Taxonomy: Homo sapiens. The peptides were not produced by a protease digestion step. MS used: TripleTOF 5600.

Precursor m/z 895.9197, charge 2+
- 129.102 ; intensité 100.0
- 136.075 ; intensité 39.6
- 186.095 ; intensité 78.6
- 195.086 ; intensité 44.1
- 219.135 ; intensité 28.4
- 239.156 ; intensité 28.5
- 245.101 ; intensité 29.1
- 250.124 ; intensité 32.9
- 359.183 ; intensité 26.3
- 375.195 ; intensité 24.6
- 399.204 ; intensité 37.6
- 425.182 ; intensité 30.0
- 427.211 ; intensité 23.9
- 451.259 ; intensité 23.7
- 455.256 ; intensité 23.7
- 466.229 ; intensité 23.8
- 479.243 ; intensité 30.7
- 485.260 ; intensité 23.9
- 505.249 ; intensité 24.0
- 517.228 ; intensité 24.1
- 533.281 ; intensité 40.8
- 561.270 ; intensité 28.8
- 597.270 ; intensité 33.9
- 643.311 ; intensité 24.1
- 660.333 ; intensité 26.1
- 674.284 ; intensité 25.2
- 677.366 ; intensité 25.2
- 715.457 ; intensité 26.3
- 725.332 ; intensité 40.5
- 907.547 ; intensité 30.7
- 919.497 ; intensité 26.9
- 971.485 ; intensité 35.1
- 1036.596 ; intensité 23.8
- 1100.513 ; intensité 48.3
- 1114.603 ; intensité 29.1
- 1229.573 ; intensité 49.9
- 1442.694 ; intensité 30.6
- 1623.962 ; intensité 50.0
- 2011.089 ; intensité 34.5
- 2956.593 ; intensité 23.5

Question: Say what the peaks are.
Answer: y4 = 466.229 | y5 = 597.270 | y6 = 725.332 | y8 = 971.485 | y9 = 1100.513 | y10 = 1229.573 | b4 = 399.204 | y1-H2O = 129.102 | y5-CH4SO = 533.281 | b6-NH3 = 674.284 | int QVNY = 505.249 | immonium Y = 136.075

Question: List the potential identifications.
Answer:
#1 GQVNYEEFVQMM(ox)TAK [strong, 95%]

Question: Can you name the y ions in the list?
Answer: y4, y5, y6, y8, y9 and y10.

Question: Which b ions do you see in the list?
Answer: b4.